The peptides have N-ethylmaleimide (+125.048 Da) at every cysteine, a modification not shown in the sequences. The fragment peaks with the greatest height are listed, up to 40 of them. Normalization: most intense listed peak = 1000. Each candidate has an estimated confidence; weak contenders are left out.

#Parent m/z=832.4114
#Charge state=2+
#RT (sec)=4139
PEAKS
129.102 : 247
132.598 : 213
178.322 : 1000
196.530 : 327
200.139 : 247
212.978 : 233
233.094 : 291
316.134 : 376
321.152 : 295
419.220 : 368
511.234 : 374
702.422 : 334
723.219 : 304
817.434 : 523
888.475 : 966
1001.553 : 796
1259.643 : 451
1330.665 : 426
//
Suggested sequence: MTTAEELADLGIANSK
Estimated confidence: 99%
Modified residues: none
Molecular formula: C69H118N18O27S
Monoisotopic mass: 1662.8135 Da
Precursor mass error: -3.1 ppm
Cleavages seen: 8 of 15
Neutral mass: 1662.808 Da
Matched peaks: 888.475 [y9], 1001.553 [y10], 817.434 [y8], 1259.643 [y12], 1330.665 [y13], 316.134 [b3-H2O], 419.220 [y4], 702.422 [y7], 233.094 [b2], 129.102 [y1-H2O]

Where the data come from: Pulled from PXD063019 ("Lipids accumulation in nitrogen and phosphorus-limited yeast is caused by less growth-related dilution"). The study covers Yarrowia lipolytica and Rhodotorula toruloides. Cleaved with trypsin. Peptides were fragmented with HCD.